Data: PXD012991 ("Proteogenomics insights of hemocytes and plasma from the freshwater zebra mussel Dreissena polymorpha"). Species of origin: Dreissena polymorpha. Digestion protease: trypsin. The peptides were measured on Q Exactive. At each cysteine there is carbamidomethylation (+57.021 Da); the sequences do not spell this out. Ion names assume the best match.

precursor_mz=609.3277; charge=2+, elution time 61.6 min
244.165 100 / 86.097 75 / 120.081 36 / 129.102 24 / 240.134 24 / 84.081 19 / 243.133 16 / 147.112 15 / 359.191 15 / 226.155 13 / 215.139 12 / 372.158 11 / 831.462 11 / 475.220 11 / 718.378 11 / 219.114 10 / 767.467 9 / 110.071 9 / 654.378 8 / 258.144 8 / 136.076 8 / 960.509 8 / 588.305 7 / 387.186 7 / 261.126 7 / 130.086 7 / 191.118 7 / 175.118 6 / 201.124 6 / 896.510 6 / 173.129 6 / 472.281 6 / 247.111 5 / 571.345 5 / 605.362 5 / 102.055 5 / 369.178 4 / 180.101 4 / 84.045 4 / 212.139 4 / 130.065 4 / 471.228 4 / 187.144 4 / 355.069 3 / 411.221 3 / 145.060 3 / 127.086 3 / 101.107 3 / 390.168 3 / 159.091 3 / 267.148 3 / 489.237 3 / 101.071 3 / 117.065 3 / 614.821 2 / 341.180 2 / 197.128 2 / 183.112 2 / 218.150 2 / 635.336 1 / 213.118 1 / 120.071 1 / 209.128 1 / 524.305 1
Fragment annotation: y1 = 147.11, y2 = 244.17, y3 = 359.19, y4 = 472.28, y5 = 571.35, y6 = 718.38, y7 = 831.46, y8 = 960.51, b2 = 145.06, b3 = 258.14, b4 = 387.19, y1-H2O = 129.10, y1-NH3 = 130.09, y2-H2O = 226.16, y3-H2O = 341.18, y6-CH4SO = 654.38, y7-CH4SO = 767.47, y8-CH4SO = 896.51, b3-H2O = 240.13, b4-H2O = 369.18, a2 = 117.07, internal SL-CO = 173.13, internal SL-H2O = 183.11, internal SL = 201.12, internal LE-CO = 215.14, internal M(ox)V-CO = 219.11, internal LE = 243.13, internal M(ox)V = 247.11, internal IM(ox) = 261.13, internal EIM(ox)-H2O = 372.16, internal EIM(ox) = 390.17, internal M(ox)VLD = 475.22, internal EIM(ox)V = 489.24, imm(E-H2O) = 84.05, imm(K-NH3) = 84.08, imm(L/I) = 86.10, imm(K) = 101.11, imm(E) = 102.06
Leading candidate: GSLEIM(ox)VLDPK 99%
Formula: C53H92N12O18S; Calculated mass: 1216.6373 Da; Intensity explained: 79%; Backbone bonds with an ion: 9 of 10; Protein match: Uncharacterized protein (DPMN_118122, A0A9D4JN80); Protein's organism: Dreissena polymorpha; Observed mass: 1216.641 Da; Residues whose order the peaks leave open: G1-S2